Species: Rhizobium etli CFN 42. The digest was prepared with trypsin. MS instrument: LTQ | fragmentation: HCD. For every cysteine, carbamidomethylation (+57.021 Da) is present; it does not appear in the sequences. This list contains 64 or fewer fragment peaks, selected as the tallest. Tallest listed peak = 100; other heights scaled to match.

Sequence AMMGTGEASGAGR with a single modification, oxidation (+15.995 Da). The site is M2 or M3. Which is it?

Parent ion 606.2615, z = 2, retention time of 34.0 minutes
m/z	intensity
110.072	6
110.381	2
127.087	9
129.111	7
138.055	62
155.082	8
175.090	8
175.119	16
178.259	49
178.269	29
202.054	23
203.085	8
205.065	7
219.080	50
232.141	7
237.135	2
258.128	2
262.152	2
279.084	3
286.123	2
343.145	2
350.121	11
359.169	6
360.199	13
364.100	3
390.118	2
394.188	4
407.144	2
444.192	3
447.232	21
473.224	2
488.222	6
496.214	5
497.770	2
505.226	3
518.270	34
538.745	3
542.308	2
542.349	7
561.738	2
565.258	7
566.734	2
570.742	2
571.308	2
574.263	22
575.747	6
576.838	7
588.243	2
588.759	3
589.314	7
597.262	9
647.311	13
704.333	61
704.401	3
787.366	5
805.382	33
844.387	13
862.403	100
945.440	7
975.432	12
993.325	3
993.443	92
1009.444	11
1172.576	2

Evidence: b2 at 219.080 and y11 at 993.443. Fits M2. Does not fit M3. Position of the modification: M2. Written out: AM(+15.99)MGTGEASGAGR.

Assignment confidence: high, 99%
Fragment ions: 155.08 = b2-CH4SO, 175.12 = y1, 219.08 = b2, 232.14 = y2, 279.08 = internal M(+15.99)M, 286.12 = b3-CH4SO, 343.15 = b4-CH4SO, 350.12 = b3, 360.20 = y4, 394.19 = y9-H2O++, 407.14 = b4, 444.19 = b5-CH4SO, 447.23 = y5, 488.22 = y11-H2O++, 518.27 = y6, 538.75 = y12-CH4SO++, 561.74 = y12-H2O++, 570.74 = y12++, 574.26 = parent-CH4SO++, 597.26 = parent-H2O++, 647.31 = y7, 704.33 = y8, 787.37 = y9-H2O, 805.38 = y9, 844.39 = y10-H2O, 862.40 = y10, 975.43 = y11-H2O, 993.44 = y11